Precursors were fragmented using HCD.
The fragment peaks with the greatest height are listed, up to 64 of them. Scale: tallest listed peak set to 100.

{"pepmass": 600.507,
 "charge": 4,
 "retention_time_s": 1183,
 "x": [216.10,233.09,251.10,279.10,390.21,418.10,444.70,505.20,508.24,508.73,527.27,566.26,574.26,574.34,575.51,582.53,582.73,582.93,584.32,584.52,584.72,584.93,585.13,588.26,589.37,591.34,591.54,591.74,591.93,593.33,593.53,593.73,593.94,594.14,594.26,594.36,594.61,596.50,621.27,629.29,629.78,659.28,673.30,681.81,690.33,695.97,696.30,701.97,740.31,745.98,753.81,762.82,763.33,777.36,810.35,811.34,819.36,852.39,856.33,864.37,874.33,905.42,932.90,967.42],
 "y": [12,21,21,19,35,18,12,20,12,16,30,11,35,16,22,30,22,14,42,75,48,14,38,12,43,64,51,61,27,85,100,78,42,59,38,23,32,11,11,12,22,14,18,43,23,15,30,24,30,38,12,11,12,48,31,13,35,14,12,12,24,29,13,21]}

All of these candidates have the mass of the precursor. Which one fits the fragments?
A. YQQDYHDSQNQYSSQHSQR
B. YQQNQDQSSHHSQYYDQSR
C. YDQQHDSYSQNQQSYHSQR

It's C: YDQQHDSYSQNQQSYHSQR. Matched b and y ions by option: 5 for A, 2 for B and 13 for C.

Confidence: 0.99
Fragment annotation: a2 = 251.10, b2 = 279.10, y3 = 390.21, y7-NH3^2+ = 444.70, y8-H2O^2+ = 508.24, y8-NH3^2+ = 508.73, y4 = 527.27, y9^2+ = 574.26, y10-H2O^2+ = 629.29, y10-NH3^2+ = 629.78, y5-NH3 = 673.30, y11^2+ = 681.81, y5 = 690.33, y18^3+ = 745.98, y12^2+ = 763.33, y6 = 777.36, b7-H2O = 856.33, y14^2+ = 864.37, b7 = 874.33, y7 = 905.42, y15^2+ = 932.90